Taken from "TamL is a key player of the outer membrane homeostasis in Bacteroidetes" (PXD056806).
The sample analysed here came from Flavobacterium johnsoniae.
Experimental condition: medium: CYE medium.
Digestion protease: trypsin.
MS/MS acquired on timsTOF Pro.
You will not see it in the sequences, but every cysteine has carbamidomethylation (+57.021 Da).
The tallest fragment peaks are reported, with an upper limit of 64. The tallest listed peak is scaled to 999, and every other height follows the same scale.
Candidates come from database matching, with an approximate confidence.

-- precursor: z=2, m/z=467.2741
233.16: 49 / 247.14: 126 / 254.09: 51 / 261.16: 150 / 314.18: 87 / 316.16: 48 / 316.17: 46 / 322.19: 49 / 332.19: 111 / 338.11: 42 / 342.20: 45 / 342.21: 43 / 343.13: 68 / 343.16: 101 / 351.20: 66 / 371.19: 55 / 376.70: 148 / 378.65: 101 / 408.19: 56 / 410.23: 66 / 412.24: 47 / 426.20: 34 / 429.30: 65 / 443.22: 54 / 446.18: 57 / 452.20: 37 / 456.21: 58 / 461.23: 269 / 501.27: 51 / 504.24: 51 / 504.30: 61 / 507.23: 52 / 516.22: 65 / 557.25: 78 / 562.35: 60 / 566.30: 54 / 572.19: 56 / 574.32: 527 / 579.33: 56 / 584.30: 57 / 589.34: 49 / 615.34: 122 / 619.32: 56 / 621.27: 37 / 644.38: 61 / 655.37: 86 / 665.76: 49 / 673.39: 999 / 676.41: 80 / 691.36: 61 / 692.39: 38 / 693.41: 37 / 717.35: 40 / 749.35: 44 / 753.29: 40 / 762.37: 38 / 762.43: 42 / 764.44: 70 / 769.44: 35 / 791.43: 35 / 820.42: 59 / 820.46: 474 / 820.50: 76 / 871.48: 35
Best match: IFVLEQGK
Match confidence: secure
Modifications: none
Formula: C44H72N10O12
Calculated monoisotopic mass: 932.5331 Da
Share of listed intensity explained: 52%
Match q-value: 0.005
Order not fixed by the main ion series: Q6-K8
Assigned peaks:
233.16: 49 (a2) / 247.14: 126 (FV internal) / 254.09: 51 (?) / 261.16: 150 (b2) / 314.18: 87 (y3-H2O) / 316.16: 48 (?) / 316.17: 46 (?) / 322.19: 49 (?) / 332.19: 111 (y3) / 338.11: 42 (?) / 342.20: 45 (VLE internal) / 342.21: 43 (b3-H2O) / 343.13: 68 (?) / 343.16: 101 (?) / 351.20: 66 (?) / 371.19: 55 (LEQ internal) / 376.70: 148 (?) / 378.65: 101 (?) / 408.19: 56 (?) / 410.23: 66 (?) / 412.24: 47 (?) / 426.20: 34 (?) / 429.30: 65 (?) / 443.22: 54 (y4-H2O) / 446.18: 57 (?) / 452.20: 37 (?) / 456.21: 58 (?) / 461.23: 269 (y4) / 501.27: 51 (?) / 504.24: 51 (?) / 504.30: 61 (?) / 507.23: 52 (?) / 516.22: 65 (?) / 557.25: 78 (?) / 562.35: 60 (?) / 566.30: 54 (?) / 572.19: 56 (?) / 574.32: 527 (y5) / 579.33: 56 (?) / 584.30: 57 (?) / 589.34: 49 (?) / 615.34: 122 (?) / 619.32: 56 (?) / 621.27: 37 (?) / 644.38: 61 (?) / 655.37: 86 (y6-H2O) / 665.76: 49 (?) / 673.39: 999 (y6) / 676.41: 80 (?) / 691.36: 61 (?) / 692.39: 38 (?) / 693.41: 37 (?) / 717.35: 40 (?) / 749.35: 44 (?) / 753.29: 40 (?) / 762.37: 38 (?) / 762.43: 42 (?) / 764.44: 70 (?) / 769.44: 35 (?) / 791.43: 35 (?) / 820.42: 59 (?) / 820.46: 474 (y7) / 820.50: 76 (?) / 871.48: 35 (?)